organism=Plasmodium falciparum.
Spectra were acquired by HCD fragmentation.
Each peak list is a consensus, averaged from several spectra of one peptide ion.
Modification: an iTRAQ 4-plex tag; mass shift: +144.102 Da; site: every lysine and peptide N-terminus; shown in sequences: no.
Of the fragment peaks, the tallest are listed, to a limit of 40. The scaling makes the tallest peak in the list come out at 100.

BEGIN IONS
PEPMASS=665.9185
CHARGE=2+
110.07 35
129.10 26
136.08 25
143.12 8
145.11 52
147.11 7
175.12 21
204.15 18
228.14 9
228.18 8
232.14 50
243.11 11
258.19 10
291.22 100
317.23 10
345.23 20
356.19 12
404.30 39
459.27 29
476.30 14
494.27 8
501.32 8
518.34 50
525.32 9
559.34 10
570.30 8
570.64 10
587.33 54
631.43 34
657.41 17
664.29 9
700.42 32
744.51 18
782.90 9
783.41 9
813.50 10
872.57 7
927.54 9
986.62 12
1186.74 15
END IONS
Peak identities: 291.22 y1; 404.30 y2; 518.34 y3; 631.43 y4; 744.51 y5; 872.57 y6; 986.62 y7; 232.14 b1; 345.23 b2; 459.27 b3; 587.33 b4; 700.42 b5; 813.50 b6; 927.54 b7; 501.32 y3-NH3; 570.30 b4-NH3; 204.15 a1; 317.23 a2; 559.34 a4; 657.41 prec-NH3++; 228.14 IN internal; 243.11 NQ internal; 356.19 INQ internal; 145.11 cleaved tag
Proposed peptide: SINQLINIK
Certainty: confident, 99%
Alternatives: none
PTMs: only the fixed ones
Chemical formula: C54[13C]6H107N15[15N]2O16
Theoretical neutral mass: 1329.8224 Da
Matched intensity: 73%
Cleavages seen: 8 of 8
Order not fixed by the main ion series: none